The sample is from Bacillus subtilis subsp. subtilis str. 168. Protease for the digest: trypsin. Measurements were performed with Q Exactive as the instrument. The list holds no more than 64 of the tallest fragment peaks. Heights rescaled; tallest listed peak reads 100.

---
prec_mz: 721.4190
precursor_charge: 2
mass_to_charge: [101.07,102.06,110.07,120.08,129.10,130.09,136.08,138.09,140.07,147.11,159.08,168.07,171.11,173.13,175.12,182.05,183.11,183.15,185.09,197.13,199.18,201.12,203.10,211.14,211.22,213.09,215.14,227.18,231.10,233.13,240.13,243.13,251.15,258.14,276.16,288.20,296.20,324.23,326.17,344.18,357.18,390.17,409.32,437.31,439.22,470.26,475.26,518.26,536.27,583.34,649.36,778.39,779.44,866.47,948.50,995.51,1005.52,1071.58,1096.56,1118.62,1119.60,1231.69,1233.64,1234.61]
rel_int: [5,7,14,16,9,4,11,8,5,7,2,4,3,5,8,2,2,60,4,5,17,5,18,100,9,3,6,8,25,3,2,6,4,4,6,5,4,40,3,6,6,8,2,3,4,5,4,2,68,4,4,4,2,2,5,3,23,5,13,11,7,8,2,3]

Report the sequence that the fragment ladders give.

Precursor at m/z 721.4190 and 2+, hence neutral mass 1440.823 Da.

Series: y; read from: C-terminus; start: water plus a proton (19.018):
y1 147.11: +128.09 = K
y2 276.16: +129.05 = E
y3 439.22: +163.06 = Y
y4 536.27: +97.05 = P
y5 649.36: +113.09 = L/I
y6 778.39: +129.03 = E
y8 948.50: +170.11 = a gap that fits A + V, or G + L/I (order open)
y9 1005.52: +57.02 = G
y10 1118.62: +113.10 = L/I
y11 1231.69: +113.07 = L/I
Delta mass, final y ion to intact peptide (MH+): 210.14 = a gap that fits L/I + P (order open)

b series, N-terminal end first, starting from the mass of a proton (1.007):
b2 211.14: +210.13 = a gap that fits L/I + P (order open)
b3 324.23: +113.09 = L/I
b4 437.31: +113.08 = L/I

Putting the steps together: [210.13]LLG[170.11]ELPYEK. This is not a full sequence. Any L could be I.

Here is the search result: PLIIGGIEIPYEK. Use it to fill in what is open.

210.13 Da is PL, whose residues add up to 210.137.
170.11 Da is GI, whose residues add up to 170.106.
The whole peptide comes to 1440.823 Da, against 1440.823 measured.

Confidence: confident
Assignments:
mz,ion
211.14,b2+
536.27,y4+
183.15,a2+
324.23,b3+
1005.52,y9+
199.18,int(LI-CO)
136.08,imm(Y)
1118.62,y10+
129.10,y1-H2O+
1231.69,y11+
390.17,int(PYE)
227.18,int(LI)
147.11,y1+
102.06,imm(E)
276.16,y2+
243.13,int(IE)
357.18,int(GGIE)
215.14,int(IE-CO)
948.50,y8+
778.39,y6+
130.09,y1-NH3+
439.22,y3+
258.14,y2-H2O+
649.36,y5+
171.11,int(IG)
437.31,b4+
409.32,a4+
518.26,y4-H2O+